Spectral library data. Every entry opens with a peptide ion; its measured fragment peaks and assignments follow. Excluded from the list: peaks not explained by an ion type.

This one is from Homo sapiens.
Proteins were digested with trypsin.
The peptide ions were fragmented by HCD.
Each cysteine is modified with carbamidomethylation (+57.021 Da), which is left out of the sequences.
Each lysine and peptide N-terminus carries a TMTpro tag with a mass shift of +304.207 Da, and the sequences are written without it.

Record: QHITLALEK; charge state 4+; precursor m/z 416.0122
110.0712: 30 "imm H"
187.1437: 4 "IT-CO internal"
197.1282: 3 "IT-H2O internal"
215.1388: 8 "IT internal"
226.1641: 8 "y1²⁺"
281.6801: 10 "y2-H2O²⁺"
285.6700: 59 "b2²⁺"
305.2154: 18 "cleaved tag"
342.2123: 31 "b3²⁺"
383.7306: 100 "b4-H2O²⁺"
392.7359: 82 "b4²⁺"
405.2784: 2 "a1"
433.2739: 32 "b1"
440.2727: 29 "b5-H2O²⁺"
449.2780: 27 "b5²⁺"
451.3207: 71 "y1"
475.7915: 3 "b6-H2O²⁺"
484.7961: 25 "b6²⁺"
542.3375: 7 "a2"
562.3526: 19 "y2-H2O"
570.3323: 60 "b2"
580.3628: 30 "y2"
683.4160: 5 "b3"
784.4625: 2 "b4"
Chance of being right: 99%

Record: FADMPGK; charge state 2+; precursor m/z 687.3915
120.0805: 6 "imm F"
305.2149: 30 "cleaved tag"
424.2885: 14 "a1"
451.3198: 22 "y1"
452.2833: 26 "b1"
495.3253: 3 "a2"
508.3418: 6 "y2"
523.3201: 13 "b2"
605.3937: 93 "y3"
638.3461: 100 "b3"
736.4332: 38 "y4"
741.3894: 10 "a4"
769.3861: 41 "b4"
851.4601: 10 "y5"
922.4971: 13 "y6"
Chance of being right: 99%